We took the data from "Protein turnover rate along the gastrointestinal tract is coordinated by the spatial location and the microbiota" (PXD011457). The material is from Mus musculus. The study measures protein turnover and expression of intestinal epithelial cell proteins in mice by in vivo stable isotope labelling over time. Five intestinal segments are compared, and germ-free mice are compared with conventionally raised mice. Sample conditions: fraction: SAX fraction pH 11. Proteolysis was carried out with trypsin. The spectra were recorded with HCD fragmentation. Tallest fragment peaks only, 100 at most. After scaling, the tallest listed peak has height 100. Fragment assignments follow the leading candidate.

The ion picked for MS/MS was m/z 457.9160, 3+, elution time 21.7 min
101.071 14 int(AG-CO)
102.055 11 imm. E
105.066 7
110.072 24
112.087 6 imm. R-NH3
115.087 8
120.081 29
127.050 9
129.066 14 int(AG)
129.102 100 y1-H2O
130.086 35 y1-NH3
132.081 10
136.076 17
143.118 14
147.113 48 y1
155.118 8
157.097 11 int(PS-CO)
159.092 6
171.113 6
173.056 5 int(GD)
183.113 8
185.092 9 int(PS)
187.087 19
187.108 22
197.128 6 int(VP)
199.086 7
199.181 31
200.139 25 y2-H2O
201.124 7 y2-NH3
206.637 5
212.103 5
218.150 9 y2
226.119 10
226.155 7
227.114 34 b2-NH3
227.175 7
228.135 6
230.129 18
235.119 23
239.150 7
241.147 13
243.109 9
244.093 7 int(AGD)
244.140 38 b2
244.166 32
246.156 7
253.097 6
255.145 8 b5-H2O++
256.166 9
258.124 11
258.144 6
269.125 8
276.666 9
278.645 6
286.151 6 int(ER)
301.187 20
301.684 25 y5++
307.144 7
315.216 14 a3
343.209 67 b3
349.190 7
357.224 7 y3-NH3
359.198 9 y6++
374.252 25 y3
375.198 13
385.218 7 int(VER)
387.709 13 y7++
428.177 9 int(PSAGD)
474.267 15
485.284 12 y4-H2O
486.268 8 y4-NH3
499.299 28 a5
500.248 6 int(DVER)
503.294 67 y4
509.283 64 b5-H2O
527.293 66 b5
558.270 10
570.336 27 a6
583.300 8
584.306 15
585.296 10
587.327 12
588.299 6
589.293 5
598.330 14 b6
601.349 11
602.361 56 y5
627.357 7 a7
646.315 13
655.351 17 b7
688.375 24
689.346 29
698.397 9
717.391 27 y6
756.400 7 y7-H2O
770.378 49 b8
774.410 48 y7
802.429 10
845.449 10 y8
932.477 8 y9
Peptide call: SRVPSAGDVERAK
Certainty: confident, 99%
Runners-up: none
Elemental formula: C56H98N20O20
Calculated monoisotopic mass: 1370.7266 Da
Mass error: -0.3 ppm
Intensity explained: 63%
Bonds covered: 11 of 12
Precursor neutral mass: 1370.726 Da
Order not fixed by the main ion series: S1-R2